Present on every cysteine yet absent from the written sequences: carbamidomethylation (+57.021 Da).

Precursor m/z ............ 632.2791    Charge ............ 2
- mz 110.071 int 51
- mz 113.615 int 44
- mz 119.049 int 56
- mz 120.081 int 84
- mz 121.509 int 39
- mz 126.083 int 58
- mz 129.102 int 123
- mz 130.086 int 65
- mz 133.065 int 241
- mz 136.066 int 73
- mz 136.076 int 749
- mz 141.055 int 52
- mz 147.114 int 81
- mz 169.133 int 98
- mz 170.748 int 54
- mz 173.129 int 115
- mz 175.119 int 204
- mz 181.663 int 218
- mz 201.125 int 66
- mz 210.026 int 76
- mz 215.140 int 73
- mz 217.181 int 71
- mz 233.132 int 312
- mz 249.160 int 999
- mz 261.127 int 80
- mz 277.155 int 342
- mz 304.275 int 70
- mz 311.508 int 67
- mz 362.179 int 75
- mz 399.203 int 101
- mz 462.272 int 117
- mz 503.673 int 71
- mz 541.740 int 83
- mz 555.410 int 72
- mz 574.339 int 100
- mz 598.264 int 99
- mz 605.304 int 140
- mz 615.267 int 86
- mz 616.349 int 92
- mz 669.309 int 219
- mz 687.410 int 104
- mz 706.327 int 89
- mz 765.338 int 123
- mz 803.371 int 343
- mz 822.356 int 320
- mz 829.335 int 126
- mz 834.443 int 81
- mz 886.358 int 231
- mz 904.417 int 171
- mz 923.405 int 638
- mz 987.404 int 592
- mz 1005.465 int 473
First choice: YLTGCAEM[Oxidation]FR (0.99)
Modifications: oxidation on M8; Precursor error: +1.0 ppm; Explained intensity: 55%; Bonds covered: 6 of 9; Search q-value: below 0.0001; Measured neutral mass: 1262.544 Da; Residues whose order the peaks leave open: Y1-L2, E7-F9
Peaks accounted for: y1 (175.119), y4 (598.264), y5 (669.309), y6 (829.335), y7 (886.358), y8 (987.404), b2 (277.155), y5-CH4SO (605.304), y6-CH4SO (765.338), y7-CH4SO (822.356), y8-CH4SO (923.405), y9-H2O²⁺ (541.740), a2 (249.160), internal-LT (215.140), immonium F (120.081), immonium Y (136.076)

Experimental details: Species sampled: Mycobacterium tuberculosis H37Rv. Enzyme used for proteolysis: trypsin. What were the spectra measured on? Orbitrap Eclipse.